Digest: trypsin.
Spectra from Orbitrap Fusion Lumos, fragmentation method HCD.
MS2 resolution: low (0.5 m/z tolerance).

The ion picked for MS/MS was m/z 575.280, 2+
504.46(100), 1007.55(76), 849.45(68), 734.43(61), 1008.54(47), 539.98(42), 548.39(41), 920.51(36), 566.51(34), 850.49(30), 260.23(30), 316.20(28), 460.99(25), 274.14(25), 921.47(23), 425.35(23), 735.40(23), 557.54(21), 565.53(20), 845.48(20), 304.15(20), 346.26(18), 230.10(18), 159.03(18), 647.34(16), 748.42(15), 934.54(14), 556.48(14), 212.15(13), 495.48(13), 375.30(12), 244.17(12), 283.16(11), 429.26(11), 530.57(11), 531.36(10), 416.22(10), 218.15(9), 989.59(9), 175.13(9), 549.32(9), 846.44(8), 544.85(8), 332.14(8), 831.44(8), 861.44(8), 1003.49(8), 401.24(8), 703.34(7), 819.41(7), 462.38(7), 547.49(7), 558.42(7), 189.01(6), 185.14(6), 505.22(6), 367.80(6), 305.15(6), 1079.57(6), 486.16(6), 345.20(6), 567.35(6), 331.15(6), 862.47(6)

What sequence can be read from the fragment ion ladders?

The neutral mass of the precursor (m/z 575.280, 2+) is 1148.545 Da.

Beginning at water plus a proton (19.018), read the y ions from the C-terminus:
y2 218.15: +199.13 = a gap, perhaps A + K/Q
y3 346.26: +128.11 = K/Q
y5 548.39: +202.13 = a gap, perhaps A + M, or D + S, or T + T
y6 734.43: +186.04 = W
y7 849.45: +115.02 = D
y8 920.51: +71.06 = A
y9 1007.55: +87.04 = S
Step from the final y ion to the whole peptide (MH+): 142.00 = maybe A + A

With a proton (1.007) as the starting point, the b ladder from the N-terminus reads:
b(n) 230.10: +229.09 = a gap, perhaps D + N, or K/Q + T
b(n) 416.22: +186.12 = a gap, perhaps W, or A + D, or E + G, or S + V
b(n) 1003.49: +587.27 = a gap that this step does not resolve
From the final b ion to the whole peptide (MH+ minus water): 128.05 = K/Q

Given the precursor mass, the b ion at 1003.49 and the y ion at 218.15 break bonds that are 71.08 apart: A

The steps fix {142.00}SADW{202.13}(K/Q)A(K/Q), where a mass stands for residues that they leave open.

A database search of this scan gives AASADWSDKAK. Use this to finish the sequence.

142.00 Da is AA, whose residues add up to 142.074.
202.13 Da is SD, whose residues add up to 202.059.
Whole peptide: calculated 1148.546 Da, measured 1148.545.

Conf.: 99%
Marked peaks: imm. W = 159.03, b3-H2O = 212.15, y2 = 218.15, b3 = 230.10, b4-H2O = 283.16, y3 = 346.26, y6(2+) = 367.80, b5 = 416.22, y7(2+) = 425.35, y8(2+) = 460.99, y9(2+) = 504.46, y10(2+) = 539.98, y5 = 548.39, y5 isotope = 549.32, precursor-H2O(2+) = 566.51, y6 = 734.43, y6 isotope = 735.40, y7-H2O = 831.44, y7 = 849.45, y7 isotope = 850.49, y8 = 920.51, y8 isotope = 921.47, b10 = 1003.49, y9 = 1007.55, y9 isotope = 1008.54